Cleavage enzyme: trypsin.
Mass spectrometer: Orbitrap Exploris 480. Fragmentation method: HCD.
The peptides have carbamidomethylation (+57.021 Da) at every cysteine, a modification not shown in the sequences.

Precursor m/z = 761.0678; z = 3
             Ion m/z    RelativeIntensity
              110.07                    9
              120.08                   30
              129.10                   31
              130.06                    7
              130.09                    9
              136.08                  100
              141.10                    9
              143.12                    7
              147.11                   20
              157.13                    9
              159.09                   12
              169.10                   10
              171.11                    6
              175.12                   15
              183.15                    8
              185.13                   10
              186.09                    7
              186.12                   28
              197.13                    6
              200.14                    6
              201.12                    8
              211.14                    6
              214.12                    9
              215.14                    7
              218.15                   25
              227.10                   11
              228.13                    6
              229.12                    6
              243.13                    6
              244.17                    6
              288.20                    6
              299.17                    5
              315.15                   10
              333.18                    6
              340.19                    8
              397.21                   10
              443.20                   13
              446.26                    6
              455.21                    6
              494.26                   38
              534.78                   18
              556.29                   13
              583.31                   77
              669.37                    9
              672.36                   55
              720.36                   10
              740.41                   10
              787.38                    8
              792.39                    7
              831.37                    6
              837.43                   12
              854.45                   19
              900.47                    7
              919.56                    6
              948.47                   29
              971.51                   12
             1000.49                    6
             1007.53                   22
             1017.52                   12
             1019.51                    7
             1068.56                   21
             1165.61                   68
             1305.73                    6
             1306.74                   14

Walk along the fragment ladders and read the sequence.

The 3+ precursor at m/z 761.0678 corresponds to a neutral mass of 2280.182 Da.

Start at 19.018 (water plus a proton) and follow the y series from the C-terminus:
y1 147.11: +128.09 = K
y2 218.15: +71.04 = A
y3 333.18: +115.03 = D
y4 446.26: +113.08 = L/I
y6 672.36: +226.10 = a gap that could be E + P
y7 787.38: +115.02 = D
y8 900.47: +113.09 = L/I
y9 971.51: +71.04 = A
y10 1068.56: +97.05 = P
y11 1165.61: +97.05 = P
Beyond the last y ion, up to the whole peptide (MH+): 1115.58 = a gap of unknown composition

Reading from the N-terminal end, the b series starts at a proton (1.007):
b2 315.15: +314.14 = a gap that could be Q + W
b3 443.20: +128.05 = Q
b4 556.29: +113.09 = L/I
b5 669.37: +113.08 = L/I
b6 740.41: +71.04 = A
b7 854.45: +114.04 = N
b8 1017.52: +163.07 = Y

Across the two ladders, b 1017.52 to the complement of y 1165.61: 99.07 = V

That gives [gap 314.14]QLLANYVPPALD[gap 226.10]LDAK; these steps do not settle the rest. L is written for L/I.

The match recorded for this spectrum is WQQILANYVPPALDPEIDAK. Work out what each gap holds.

314.14: WQ, 314.138 by calculation
226.10: PE, 226.095 by calculation
Whole peptide: calculated 2280.179 Da, measured 2280.182.

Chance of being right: 0.99
Identified fragments: 129.10 y1-H2O; 130.09 y1-NH3; 136.08 immonium Y; 141.10 PA-CO internal; 147.11 y1; 157.13 LA-CO internal; 159.09 immonium W; 169.10 PA internal; 185.13 LA internal; 186.09 AN internal; 197.13 VP internal; 200.14 y2-H2O; 201.12 y2-NH3; 215.14 EI-CO internal; 218.15 y2; 227.10 PE internal; 229.12 LD internal; 243.13 EI internal; 299.17 LAN internal; 315.15 b2; 333.18 y3; 340.19 PEI internal; 397.21 PALD internal; 443.20 b3; 446.26 y4; 455.21 LDPE internal; 494.26 PPALD internal; 534.78 y10^2+; 556.29 b4; 583.31 y11^2+; 669.37 b5; 672.36 y6; 740.41 b6; 787.38 y7; 837.43 b7-NH3; 854.45 b7; 900.47 y8; 971.51 y9; 1000.49 b8-NH3; 1017.52 b8; 1068.56 y10; 1165.61 y11